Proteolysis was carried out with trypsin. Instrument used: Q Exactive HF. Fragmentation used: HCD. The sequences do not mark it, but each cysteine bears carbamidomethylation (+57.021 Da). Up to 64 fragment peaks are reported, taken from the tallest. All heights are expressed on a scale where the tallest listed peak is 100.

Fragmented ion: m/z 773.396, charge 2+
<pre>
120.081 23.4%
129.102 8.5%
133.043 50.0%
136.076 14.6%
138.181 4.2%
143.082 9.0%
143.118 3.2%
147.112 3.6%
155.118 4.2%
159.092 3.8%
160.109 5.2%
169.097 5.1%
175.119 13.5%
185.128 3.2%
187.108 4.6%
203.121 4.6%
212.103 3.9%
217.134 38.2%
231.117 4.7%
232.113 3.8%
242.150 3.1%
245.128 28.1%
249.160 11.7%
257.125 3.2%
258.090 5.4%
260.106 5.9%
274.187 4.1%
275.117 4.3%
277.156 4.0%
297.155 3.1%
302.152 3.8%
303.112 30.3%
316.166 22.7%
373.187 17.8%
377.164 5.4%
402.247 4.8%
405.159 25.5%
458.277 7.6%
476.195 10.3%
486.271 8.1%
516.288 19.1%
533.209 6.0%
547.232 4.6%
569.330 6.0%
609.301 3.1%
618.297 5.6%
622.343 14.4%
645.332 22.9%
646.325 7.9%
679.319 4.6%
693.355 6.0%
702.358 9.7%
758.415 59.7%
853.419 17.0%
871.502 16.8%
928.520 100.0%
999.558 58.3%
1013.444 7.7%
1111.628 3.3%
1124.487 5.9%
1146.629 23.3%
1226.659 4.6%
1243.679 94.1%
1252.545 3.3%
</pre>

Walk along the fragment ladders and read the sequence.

For precursor m/z 773.396 and charge 2+: neutral mass 1544.777 Da.

y ladder, starting at 19.018 for water plus a proton, read from the C-terminus:
y1 175.119: +156.101 = R
y2 274.187: +99.068 = V
y(n) 402.247: +128.060 = a gap that fits Q, or A + G (order open)
y(n) 516.288: +114.041 = N
y(n) 645.332: +129.044 = E
y(n) 758.415: +113.083 = L/I
y(n) 871.502: +113.087 = L/I
y(n) 928.520: +57.018 = G
y(n) 999.558: +71.038 = A
y(n) 1146.629: +147.071 = F
y(n) 1243.679: +97.050 = P
Gap from the last y ion to MH+: 302.11 = unidentified residues

Reading from the N-terminal end, the b series starts at a proton (1.007):
b(n) 143.082: +142.075 = a mass that would fit A + A
b(n) 303.112: +160.030 = C(+57.02)
b(n) 547.232: +244.120 = a gap that fits F + P, or L/I + M (order open)

These singly charged ions give only part of the sequence: (142.075 Da)CPFAGLLEN(128.060 Da)VR. L is written for L/I.

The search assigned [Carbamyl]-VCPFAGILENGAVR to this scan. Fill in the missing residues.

[Carbamyl]-V weighs 142.074, for the gap of 142.075.
GA weighs 128.059, for the gap of 128.060.
Whole peptide: calculated 1544.777 Da, measured 1544.777.

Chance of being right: 0.85
What each peak is:
175.119: y1
274.187: y2
402.247: y4
516.288: y5
645.332: y6
758.415: y7
871.502: y8
928.520: y9
999.558: y10
1146.629: y11
1243.679: y12
622.343: y12(2+)
702.358: y13(2+)
143.082: b1
303.112: b2
547.232: b4
1226.659: y12-NH3
693.355: y13-H2O(2+)
275.117: a2
217.134: internal PF-CO
242.150: internal AGI
245.128: internal PF
258.090: internal CP
316.166: internal PFA
373.187: internal PFAG
405.159: internal CPF
476.195: internal CPFA
486.271: internal PFAGI
120.081: imm F
133.043: imm C(cam)